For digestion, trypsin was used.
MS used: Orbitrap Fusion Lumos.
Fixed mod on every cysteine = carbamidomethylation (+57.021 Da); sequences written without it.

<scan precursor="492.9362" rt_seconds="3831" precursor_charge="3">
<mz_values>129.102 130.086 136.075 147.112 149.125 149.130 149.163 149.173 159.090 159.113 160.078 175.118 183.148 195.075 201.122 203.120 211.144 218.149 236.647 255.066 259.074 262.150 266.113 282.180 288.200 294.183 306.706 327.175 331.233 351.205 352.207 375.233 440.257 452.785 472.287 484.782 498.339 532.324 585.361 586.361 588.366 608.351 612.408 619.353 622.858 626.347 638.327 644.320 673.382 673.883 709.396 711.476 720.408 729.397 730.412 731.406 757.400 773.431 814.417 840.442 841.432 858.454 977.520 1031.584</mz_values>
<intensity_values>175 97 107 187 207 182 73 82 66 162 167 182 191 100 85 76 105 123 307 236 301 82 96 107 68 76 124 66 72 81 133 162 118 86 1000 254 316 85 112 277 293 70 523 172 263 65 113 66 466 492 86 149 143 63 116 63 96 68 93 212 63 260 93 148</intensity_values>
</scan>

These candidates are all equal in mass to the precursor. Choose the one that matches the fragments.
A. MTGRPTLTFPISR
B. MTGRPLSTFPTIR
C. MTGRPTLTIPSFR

A = MTGRPTLTFPISR. b and y ions matched to peaks: 13 for A, 5 for B and 9 for C.

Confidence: 0.99
Annotation:
mz,ion
175.118,y1 +R
262.150,y2 +S
375.233,y3 +I
472.287,y4 +P
236.647,y4++
619.353,y5 +F
720.408,y6 +T
1031.584,y9 +PTL
622.858,y11++ +GR
673.382,y12++ +T
644.320,b6
757.400,b7 +L
858.454,b8 +T
840.442,b8-H2O
673.883,y12++ iso1